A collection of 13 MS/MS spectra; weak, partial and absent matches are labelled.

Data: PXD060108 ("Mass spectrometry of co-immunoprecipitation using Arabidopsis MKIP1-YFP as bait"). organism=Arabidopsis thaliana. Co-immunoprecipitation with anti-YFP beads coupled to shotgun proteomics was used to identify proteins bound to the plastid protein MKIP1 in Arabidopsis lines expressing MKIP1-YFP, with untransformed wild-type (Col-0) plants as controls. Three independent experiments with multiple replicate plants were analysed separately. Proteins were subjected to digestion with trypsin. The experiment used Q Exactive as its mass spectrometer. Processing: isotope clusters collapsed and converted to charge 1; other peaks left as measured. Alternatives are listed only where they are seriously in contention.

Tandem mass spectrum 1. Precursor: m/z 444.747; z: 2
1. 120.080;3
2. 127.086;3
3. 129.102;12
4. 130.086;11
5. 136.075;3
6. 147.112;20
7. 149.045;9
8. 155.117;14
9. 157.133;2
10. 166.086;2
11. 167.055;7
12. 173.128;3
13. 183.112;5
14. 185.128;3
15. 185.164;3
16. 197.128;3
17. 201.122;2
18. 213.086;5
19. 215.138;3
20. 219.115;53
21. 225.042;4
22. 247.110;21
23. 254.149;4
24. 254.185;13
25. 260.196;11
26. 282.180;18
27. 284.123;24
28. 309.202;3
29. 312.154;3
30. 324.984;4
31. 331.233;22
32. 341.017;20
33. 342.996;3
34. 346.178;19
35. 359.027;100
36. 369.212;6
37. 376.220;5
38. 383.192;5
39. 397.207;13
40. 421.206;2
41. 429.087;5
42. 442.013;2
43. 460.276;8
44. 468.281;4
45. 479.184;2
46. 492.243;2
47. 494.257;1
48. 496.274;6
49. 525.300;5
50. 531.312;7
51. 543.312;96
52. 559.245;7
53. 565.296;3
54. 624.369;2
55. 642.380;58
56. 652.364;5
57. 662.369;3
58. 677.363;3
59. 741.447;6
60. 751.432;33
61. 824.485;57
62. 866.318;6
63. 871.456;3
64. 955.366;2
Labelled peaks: 147.112 = y1 +K, 260.196 = y2 +L, 331.233 = y3 +A, 543.312 = y5 +PD, 642.380 = y6 +V, 741.447 = y7 +V, 247.110 = b2 +M(ox)V, 346.178 = b3 +V, 129.102 = y1-H2O, 130.086 = y1-NH3, 525.300 = y5-H2O, 624.369 = y6-H2O, 183.112 = b2-CH4SO, 282.180 = b3-CH4SO, 494.257 = b5-CH4SO, 565.296 = b6-CH4SO, 219.115 = a2, 157.133 = AL-CO internal, 185.128 = AL internal, 197.128 = VP internal, 213.086 = PD internal, 284.123 = PDA internal, 312.154 = VPD internal, 383.192 = VPDA internal, 397.207 = PDAL internal
Peptide call: M(ox)VVPDALK
Assignment confidence: almost certain
Not ruled out: none
Mods: oxidation on M1 | Monoisotopic mass: 887.4786 Da | Intensity explained: 53% | Bonds covered: 6 of 7 | Order taken from the database: P4-D5

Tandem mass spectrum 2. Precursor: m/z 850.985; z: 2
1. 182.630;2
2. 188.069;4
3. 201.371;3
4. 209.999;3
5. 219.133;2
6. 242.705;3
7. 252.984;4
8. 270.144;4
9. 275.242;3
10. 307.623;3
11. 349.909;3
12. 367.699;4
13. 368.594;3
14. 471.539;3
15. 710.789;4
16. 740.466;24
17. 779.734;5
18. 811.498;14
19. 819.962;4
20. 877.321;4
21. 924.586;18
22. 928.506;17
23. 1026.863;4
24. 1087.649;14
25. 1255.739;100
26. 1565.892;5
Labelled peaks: 740.466 = y6, 811.498 = y7 +A, 924.586 = y8 +I, 1087.649 = y9 +Y, 1255.739 = y11 +PA, 270.144 = b3-H2O
Peptide call: STVGTPAYIAPEILLR
Assignment confidence: highly likely
Not ruled out: none
Mods: none | Monoisotopic mass: 1699.9509 Da | Intensity explained: 67% | Bonds covered: 5 of 15 | Order taken from the database: S1-T5, P6-A7, P11-R16

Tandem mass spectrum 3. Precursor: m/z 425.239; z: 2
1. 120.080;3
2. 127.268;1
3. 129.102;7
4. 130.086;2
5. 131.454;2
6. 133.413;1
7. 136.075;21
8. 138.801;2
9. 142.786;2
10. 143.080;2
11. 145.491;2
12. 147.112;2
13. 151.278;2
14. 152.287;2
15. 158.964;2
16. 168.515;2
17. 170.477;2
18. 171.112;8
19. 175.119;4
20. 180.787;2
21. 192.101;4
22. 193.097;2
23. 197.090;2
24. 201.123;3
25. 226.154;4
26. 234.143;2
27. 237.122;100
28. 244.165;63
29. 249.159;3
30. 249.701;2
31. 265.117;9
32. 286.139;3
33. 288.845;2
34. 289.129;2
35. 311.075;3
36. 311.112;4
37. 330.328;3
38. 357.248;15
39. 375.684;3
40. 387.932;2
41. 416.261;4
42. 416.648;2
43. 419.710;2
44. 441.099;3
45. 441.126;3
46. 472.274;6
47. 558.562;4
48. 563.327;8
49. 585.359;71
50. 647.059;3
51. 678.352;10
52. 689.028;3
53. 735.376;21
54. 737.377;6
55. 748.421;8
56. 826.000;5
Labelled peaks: 147.112 = y1 +K, 244.165 = y2 +P, 357.248 = y3 +L, 472.274 = y4 +D, 585.359 = y5 +L, 748.421 = y6 +Y, 265.117 = b2 +TY, 129.102 = y1-H2O, 130.086 = y1-NH3, 226.154 = y2-H2O, 237.122 = a2, 136.075 = Imm-Y
Peptide call: TYLDLPK
Assignment confidence: almost certain
Not ruled out: none
Mods: none | Monoisotopic mass: 848.4644 Da | Intensity explained: 66% | Bonds covered: 6 of 6 | Order taken from the database: none

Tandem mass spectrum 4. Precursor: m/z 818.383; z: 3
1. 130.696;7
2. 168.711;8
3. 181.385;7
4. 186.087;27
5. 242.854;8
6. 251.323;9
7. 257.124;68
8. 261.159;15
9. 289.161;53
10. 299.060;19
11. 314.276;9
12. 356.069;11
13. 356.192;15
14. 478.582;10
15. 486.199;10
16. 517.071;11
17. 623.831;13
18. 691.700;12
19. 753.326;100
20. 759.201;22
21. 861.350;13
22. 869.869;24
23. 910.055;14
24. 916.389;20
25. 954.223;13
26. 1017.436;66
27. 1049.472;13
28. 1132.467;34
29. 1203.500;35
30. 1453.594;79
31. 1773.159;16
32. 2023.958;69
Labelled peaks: 289.161 = y2 +NR, 753.326 = y6, 916.389 = y7 +Y, 1017.436 = y8 +T, 1132.467 = y9 +D, 1203.500 = y10 +A, 1453.594 = y12 +SY, 869.869 = y15^2 +GDI, 1049.472 = y18^2 +LFV, 186.087 = b2 +GQ, 257.124 = b3 +A, 356.192 = b4 +V, 861.350 = y15-NH3^2, 261.159 = LF internal
Peptide call: GQAVLFVGDISYADTYPDHDNR
Assignment confidence: almost certain
Not ruled out: none
Mods: none | Monoisotopic mass: 2452.1295 Da | Intensity explained: 68% | Bonds covered: 11 of 21 | Order taken from the database: G1-Q2, L5-V7, G8-I10, S11-Y12, P17-D20, N21-R22

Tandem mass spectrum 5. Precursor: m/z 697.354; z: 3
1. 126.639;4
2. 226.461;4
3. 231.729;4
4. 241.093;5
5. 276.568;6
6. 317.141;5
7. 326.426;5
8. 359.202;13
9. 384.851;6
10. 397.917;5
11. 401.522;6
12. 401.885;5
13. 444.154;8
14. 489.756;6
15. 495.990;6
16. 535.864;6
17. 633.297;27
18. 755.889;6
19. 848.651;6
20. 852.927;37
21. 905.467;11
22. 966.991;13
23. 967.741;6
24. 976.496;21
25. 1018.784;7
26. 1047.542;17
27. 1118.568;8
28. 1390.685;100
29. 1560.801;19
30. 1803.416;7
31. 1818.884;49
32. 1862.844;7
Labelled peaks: 359.202 = y3 +PSR, 905.467 = y8, 976.496 = y9 +A, 1047.542 = y10 +A, 1118.568 = y11 +A, 1390.685 = y14 +TNG, 1560.801 = y16 +GI, 852.927 = y18^2 +GS, 1818.884 = y19 +N
Peptide call: ASINGSGITNGAAAETTSKPSR
Assignment confidence: highly likely
Not ruled out: none
Mods: none | Monoisotopic mass: 2089.0400 Da | Intensity explained: 63% | Bonds covered: 9 of 21 | Order taken from the database: A1-I3, G5-S6, G7-I8, T9-G11, E15-K19, P20-R22

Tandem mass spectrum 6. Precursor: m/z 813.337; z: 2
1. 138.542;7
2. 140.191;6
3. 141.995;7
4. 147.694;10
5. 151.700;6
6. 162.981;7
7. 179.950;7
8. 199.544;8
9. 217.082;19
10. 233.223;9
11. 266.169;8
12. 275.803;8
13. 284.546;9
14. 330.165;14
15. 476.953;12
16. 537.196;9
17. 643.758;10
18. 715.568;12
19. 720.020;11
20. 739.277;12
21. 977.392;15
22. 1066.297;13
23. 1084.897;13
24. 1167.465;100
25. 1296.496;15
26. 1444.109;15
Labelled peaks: 1167.465 = y10, 1296.496 = y11 +E, 217.082 = b2 +SE, 330.165 = b3 +L
Peptide call: SELESQEEEEDSSK
Assignment confidence: about even
Not ruled out: none

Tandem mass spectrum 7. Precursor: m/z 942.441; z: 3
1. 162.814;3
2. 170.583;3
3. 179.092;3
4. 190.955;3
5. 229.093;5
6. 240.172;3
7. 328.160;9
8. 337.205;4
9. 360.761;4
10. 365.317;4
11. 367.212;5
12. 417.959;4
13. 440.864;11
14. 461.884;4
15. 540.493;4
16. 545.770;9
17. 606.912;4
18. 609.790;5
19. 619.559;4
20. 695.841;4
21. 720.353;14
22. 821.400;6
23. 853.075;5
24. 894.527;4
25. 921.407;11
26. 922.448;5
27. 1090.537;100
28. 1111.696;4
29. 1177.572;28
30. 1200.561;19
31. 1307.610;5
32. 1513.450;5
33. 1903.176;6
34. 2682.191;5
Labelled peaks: 720.353 = y6, 821.400 = y7 +T, 922.448 = y8 +T, 1090.537 = y10 +PA, 545.770 = y10^2, 1177.572 = y11 +S, 229.093 = b2 +NN, 328.160 = b3 +V, 921.407 = b8, 609.790 = b11^2 +PTV, 695.841 = b13^2 +AT, 1200.561 = b11-H2O
Peptide call: NNVPEHETPTVATEESPATTTEVTDR
Assignment confidence: highly likely
Not ruled out: none
Mods: none | Monoisotopic mass: 2824.2999 Da | Intensity explained: 69% | Bonds covered: 10 of 25 | Order taken from the database: P4-T8, P9-V11, A12-T13, P17-A18, T21-R26

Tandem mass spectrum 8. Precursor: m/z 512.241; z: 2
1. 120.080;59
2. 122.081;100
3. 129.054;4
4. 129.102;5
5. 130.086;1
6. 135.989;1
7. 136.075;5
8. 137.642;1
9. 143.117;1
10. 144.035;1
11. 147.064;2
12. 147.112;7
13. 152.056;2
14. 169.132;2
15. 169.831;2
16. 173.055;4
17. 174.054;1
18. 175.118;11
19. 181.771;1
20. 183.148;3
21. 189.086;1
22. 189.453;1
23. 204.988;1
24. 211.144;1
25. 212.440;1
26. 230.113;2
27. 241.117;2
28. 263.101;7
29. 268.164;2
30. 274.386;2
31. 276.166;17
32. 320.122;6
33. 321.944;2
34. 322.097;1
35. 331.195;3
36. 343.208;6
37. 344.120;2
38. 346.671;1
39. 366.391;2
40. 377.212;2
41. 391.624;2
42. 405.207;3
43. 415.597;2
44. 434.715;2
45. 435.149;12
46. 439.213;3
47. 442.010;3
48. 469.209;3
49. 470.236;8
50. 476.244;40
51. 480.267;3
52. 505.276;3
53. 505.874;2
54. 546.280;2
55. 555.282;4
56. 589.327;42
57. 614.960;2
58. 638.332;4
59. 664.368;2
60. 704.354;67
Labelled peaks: 175.118 = y1 +R, 276.166 = y2 +T, 405.207 = y3 +E, 476.244 = y4 +A, 589.327 = y5 +L, 704.354 = y6 +D, 173.055 = b2 +DG, 320.122 = b3 +F, 435.149 = b4 +D, 230.113 = y4-NH3^2, 263.101 = FD internal, 120.080 = Imm-F
Peptide call: DGFDLAETR
Assignment confidence: almost certain
Not ruled out: none
Mods: none | Monoisotopic mass: 1022.4669 Da | Intensity explained: 56% | Bonds covered: 7 of 8 | Order taken from the database: D1-G2

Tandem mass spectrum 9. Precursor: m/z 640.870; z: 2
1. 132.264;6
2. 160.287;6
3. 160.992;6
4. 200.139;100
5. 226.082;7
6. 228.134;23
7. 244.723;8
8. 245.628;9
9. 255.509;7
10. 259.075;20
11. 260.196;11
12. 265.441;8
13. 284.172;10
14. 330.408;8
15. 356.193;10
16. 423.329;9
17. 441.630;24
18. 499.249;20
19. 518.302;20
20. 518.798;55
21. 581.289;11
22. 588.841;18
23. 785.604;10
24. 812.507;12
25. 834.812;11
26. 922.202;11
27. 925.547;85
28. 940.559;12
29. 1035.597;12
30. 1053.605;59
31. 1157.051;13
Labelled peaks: 284.172 = y2 +HK, 925.547 = y8, 1053.605 = y9 +Q, 228.134 = b2 +NI, 356.193 = b3 +Q, 1035.597 = y9-H2O, 518.302 = y9-H2O^2, 518.798 = y9-NH3^2, 200.139 = a2
Peptide call: NIQNLTTVLHK
Assignment confidence: highly likely
Not ruled out: none
Mods: none | Monoisotopic mass: 1279.7248 Da | Intensity explained: 60% | Bonds covered: 3 of 10 | Order taken from the database: N1-I2, N4-L9, H10-K11

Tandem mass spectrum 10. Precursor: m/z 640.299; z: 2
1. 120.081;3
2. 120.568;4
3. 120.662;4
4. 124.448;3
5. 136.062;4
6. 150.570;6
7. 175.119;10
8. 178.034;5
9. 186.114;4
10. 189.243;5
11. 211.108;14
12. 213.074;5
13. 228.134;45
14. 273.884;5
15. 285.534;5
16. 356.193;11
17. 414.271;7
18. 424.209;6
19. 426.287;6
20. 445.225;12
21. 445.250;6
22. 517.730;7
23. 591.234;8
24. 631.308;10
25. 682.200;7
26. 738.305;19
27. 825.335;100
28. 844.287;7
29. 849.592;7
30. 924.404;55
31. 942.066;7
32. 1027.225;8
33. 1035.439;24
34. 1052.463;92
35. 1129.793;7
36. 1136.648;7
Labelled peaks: 175.119 = y1 +R, 591.234 = y5, 738.305 = y6 +F, 825.335 = y7 +S, 924.404 = y8 +V, 1052.463 = y9 +Q, 228.134 = b2 +VQ, 356.193 = b3 +Q, 1035.439 = y9-NH3, 517.730 = y9-H2O^2, 211.108 = b2-NH3, 120.081 = Imm-F
Peptide call: VQQVSFDDADR
Assignment confidence: almost certain
Not ruled out: none
Mods: none | Monoisotopic mass: 1278.5840 Da | Intensity explained: 73% | Bonds covered: 6 of 10 | Order taken from the database: V1-Q2, D7-D10

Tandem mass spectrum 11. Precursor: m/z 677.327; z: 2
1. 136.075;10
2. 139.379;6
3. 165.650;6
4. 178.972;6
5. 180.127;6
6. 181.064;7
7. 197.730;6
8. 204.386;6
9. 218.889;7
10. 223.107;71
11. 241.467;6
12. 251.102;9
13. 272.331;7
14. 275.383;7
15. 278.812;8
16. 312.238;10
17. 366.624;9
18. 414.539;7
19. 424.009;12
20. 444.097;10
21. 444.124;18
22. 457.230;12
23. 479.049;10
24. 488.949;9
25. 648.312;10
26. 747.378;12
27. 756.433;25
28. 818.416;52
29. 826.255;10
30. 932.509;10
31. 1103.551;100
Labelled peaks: 648.312 = y4, 747.378 = y5 +V, 818.416 = y6 +A, 1103.551 = y9 +GDL, 251.102 = b2 +SY, 223.107 = a2, 136.075 = Imm-Y
Peptide call: SYGDLAVFYYR
Assignment confidence: highly likely
Not ruled out: none
Mods: none | Monoisotopic mass: 1352.6401 Da | Intensity explained: 55% | Bonds covered: 4 of 10 | Order taken from the database: S1-Y2, G3-L5, F8-R11

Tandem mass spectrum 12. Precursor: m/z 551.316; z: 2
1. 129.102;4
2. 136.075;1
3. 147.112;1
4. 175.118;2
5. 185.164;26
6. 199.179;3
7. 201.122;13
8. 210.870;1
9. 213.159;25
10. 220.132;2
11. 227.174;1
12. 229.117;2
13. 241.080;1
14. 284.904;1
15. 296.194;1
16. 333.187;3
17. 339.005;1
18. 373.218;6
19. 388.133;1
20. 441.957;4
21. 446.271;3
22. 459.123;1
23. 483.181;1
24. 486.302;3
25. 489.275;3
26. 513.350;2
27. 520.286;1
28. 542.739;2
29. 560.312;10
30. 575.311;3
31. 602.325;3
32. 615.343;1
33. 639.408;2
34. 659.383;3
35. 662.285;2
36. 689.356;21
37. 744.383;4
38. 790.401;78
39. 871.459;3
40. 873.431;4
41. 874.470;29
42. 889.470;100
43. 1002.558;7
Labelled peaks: 175.118 = y1 +R, 333.187 = y3 +SA, 446.271 = y4 +L, 575.311 = y5 +E, 689.356 = y6 +N, 790.401 = y7 +T, 889.470 = y8 +V, 1002.558 = y9 +L, 213.159 = b2 +VL, 871.459 = y8-H2O, 185.164 = a2, 201.122 = VT internal
Peptide call: VLVTNELSAR
Assignment confidence: almost certain
Not ruled out: none
Mods: none | Monoisotopic mass: 1100.6190 Da | Intensity explained: 73% | Bonds covered: 8 of 9 | Order taken from the database: S8-A9

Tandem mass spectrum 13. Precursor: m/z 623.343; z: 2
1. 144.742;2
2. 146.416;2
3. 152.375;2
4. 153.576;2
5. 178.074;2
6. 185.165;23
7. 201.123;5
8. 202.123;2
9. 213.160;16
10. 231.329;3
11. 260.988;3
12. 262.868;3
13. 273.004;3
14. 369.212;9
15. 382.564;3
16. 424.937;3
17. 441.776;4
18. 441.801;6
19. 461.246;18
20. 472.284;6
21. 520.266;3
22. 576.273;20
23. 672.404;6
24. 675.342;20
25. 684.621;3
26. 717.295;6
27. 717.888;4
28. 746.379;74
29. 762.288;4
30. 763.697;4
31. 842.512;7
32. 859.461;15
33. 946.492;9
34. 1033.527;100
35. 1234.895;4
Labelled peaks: 461.246 = y5, 576.273 = y6 +D, 675.342 = y7 +V, 746.379 = y8 +A, 859.461 = y9 +L, 946.492 = y10 +S, 1033.527 = y11 +S, 213.160 = b2 +IV, 369.212 = b4-H2O, 185.165 = a2, 201.123 = SL internal
Peptide call: IVSSLAVDSAGAR
Assignment confidence: almost certain
Not ruled out: none
Mods: none | Monoisotopic mass: 1244.6725 Da | Intensity explained: 78% | Bonds covered: 7 of 12 | Order taken from the database: I1-V2, S9-R13